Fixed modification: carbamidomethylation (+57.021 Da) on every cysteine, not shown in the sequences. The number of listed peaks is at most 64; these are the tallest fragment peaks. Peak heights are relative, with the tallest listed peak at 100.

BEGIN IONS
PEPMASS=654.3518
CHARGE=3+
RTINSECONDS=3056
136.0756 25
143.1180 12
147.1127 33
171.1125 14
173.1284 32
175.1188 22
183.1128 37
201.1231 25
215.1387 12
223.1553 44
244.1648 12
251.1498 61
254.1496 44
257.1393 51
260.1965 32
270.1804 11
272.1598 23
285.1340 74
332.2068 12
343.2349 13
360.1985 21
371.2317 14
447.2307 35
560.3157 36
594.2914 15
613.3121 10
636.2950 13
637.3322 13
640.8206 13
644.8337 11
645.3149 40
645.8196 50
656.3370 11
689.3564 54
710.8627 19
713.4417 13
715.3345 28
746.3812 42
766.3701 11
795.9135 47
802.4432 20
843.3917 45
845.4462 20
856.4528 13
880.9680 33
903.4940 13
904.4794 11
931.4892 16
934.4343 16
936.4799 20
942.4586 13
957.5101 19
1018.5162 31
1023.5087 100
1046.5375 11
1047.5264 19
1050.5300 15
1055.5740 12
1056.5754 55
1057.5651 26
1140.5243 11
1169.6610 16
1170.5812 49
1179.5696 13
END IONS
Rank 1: VTAVVALQEGHSLSHGDLK - 0.99
Chemical formula: C85H141N25O28; Calculated mass: 1960.0378 Da; Precursor error: -2.1 ppm; Matched intensity: 35%; Bond coverage: 12 of 18; Protein: Malonate--CoA ligase ACSF3, mitochondrial (Acsf3, Q3URE1); Location: 514-532; Species: Mus musculus; Order not fixed by the main ion series: L7-Q8, G10-H11, S12-L13, S14-D17
Peak labels: y12-H2O(2+) M+1 at 645.8196, y15(2+) at 795.9135, b3-H2O at 254.1496, y14(2+) at 746.3812, y12-H2O(2+) at 645.3149, b2-H2O at 183.1128, y1 at 147.1127, y17(2+) at 880.9680, y2 at 260.1965, a2 at 173.1284, b2 at 201.1231, b3 at 272.1598, y16(2+) at 845.4462, y13(2+) at 710.8627, y18(2+) at 931.4892, y10 at 1050.5300, b4 at 371.2317, y11 at 1179.5696, y8 at 856.4528, a4 at 343.2349, a3 at 244.1648, y6 at 656.3370, internal AVV at 270.1804

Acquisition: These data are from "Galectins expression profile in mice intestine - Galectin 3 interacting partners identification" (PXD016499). The sample was sourced from Mus musculus. Protein digestion was performed with trypsin. Peptides were fragmented with HCD.